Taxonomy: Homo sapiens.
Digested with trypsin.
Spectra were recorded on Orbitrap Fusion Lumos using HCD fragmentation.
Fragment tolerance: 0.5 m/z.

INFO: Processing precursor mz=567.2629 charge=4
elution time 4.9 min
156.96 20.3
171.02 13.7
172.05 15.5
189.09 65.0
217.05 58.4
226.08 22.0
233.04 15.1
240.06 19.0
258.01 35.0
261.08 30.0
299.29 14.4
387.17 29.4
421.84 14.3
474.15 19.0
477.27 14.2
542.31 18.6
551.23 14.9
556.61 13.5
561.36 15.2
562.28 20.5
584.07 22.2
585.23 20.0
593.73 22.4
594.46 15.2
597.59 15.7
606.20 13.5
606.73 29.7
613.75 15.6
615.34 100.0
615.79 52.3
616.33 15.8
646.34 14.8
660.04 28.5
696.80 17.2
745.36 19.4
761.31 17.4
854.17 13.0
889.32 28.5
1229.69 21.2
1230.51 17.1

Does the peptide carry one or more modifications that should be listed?
Yes: carbamidomethylation on C5.

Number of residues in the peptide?
It has 19 residues.

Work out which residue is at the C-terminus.
K (lysine).

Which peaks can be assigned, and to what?
a2+ = 189.09, b2+ = 217.05, y2+ = 261.08, y10-NH3++ or y10-H2O++ = 606.73, y10++ = 615.34, y5+ = 646.34, y11++ = 696.80, y12++ = 745.36, y6+ = 761.31, y7+ = 889.32, y10+ = 1229.69, y10+ isotope = 1230.51

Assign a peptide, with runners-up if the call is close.
SESPC(cam)ESPYPNEKDKEKNK, confident, 99%

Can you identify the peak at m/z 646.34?
m/z 646.34 is assigned as y5+, that is, the last 5 residues (KEKNK), charge 1+.